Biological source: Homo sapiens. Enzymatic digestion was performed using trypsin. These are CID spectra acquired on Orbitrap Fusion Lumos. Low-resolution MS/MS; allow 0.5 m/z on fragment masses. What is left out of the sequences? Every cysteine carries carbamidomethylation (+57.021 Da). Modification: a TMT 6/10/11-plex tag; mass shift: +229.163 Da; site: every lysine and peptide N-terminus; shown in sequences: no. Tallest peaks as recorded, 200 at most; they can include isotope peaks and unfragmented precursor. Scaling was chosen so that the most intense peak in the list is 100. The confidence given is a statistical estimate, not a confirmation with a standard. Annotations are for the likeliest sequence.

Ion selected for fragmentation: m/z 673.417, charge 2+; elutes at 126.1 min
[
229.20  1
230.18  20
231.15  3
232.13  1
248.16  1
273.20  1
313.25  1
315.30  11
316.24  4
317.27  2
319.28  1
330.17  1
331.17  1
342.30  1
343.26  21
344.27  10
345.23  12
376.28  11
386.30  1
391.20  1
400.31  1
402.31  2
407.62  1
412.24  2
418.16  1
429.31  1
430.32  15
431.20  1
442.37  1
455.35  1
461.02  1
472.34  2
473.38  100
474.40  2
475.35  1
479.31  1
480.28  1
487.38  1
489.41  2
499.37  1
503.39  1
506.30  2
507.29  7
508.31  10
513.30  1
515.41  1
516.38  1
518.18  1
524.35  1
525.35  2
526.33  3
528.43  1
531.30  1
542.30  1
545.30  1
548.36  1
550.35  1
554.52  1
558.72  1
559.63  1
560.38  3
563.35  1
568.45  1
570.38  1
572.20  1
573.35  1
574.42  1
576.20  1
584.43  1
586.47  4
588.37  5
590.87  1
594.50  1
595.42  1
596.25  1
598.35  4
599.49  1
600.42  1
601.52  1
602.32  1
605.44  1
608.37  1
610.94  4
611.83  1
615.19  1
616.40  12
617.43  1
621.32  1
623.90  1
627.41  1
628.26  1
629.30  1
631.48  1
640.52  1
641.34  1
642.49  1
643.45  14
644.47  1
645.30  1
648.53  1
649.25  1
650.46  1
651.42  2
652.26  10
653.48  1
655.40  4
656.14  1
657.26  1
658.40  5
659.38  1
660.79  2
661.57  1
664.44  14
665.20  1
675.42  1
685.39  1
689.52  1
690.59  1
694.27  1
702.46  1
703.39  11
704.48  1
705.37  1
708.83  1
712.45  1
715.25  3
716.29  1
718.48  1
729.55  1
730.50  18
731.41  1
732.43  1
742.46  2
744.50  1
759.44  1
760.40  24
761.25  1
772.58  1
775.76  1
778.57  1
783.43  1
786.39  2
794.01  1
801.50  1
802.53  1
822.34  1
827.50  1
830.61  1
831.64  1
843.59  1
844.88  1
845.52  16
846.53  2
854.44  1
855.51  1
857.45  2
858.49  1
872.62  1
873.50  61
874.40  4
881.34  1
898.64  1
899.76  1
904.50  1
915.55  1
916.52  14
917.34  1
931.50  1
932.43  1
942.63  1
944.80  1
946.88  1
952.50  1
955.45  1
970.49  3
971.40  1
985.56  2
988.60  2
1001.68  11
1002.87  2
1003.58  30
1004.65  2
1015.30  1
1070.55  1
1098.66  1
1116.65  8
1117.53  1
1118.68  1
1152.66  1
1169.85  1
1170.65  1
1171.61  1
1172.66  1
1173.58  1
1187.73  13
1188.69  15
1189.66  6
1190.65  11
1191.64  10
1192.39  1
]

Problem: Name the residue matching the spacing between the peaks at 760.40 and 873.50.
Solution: Between the peaks lies a gap of 113.10, matching leucine or isoleucine (L/I), for which the residue mass is 113.08.

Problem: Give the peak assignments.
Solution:
376.28,y1
473.38,y2
586.47,y3
643.45,y4
730.50,y5
916.52,y6
1003.58,y7
343.26,b1
430.32,b2
616.40,b3
703.39,b4
760.40,b5
873.50,b6
970.49,b7
598.35,b3-H2O
315.30,a1
402.31,a2
588.37,a3
845.52,a6
664.44,p-H2O^2
431.20,b2 isotope
474.40,y2 isotope
599.49,b3-H2O isotope
617.43,b3 isotope
644.47,y4 isotope
704.48,b4 isotope
731.41,y5 isotope
761.25,b5 isotope
874.40,b6 isotope
917.34,y6 isotope
971.40,b7 isotope
1004.65,y7 isotope

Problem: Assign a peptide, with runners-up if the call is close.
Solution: LSWSGIPK
Conf.: high
Alternative assignments: none found

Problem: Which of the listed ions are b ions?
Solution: b1, b2, b3, b4, b5, b6 and b7.